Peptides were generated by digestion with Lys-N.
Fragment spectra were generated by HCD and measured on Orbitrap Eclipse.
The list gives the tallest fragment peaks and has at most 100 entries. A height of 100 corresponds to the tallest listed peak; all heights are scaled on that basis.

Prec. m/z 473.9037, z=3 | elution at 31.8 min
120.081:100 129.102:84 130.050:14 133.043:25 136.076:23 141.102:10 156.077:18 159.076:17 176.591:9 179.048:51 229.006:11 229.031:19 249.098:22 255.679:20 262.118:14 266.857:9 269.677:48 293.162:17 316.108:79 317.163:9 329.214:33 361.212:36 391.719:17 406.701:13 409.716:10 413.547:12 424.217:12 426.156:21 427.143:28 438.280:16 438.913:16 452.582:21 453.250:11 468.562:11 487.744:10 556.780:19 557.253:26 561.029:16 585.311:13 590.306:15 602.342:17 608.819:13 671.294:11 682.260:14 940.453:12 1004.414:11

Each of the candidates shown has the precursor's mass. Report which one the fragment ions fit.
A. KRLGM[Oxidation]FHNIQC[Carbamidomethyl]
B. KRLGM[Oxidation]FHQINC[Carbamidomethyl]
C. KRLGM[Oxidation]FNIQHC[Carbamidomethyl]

C, peptide KRLGM[Oxidation]FNIQHC[Carbamidomethyl]. Count the b and y ions that match: 3 for A, 3 for B and 5 for C.

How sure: 0.99
Annotation: 120.081 (imm. F) | 133.043 (imm. C(cam)) | 179.048 (y1) | 293.162 (b5-NH3^2) | 316.108 (y2) | 426.156 (y3-H2O) | 427.143 (y3-NH3) | 438.280 (b4-NH3) | 557.253 (y4) | 585.311 (b5-NH3) | 602.342 (b5) | 671.294 (y5)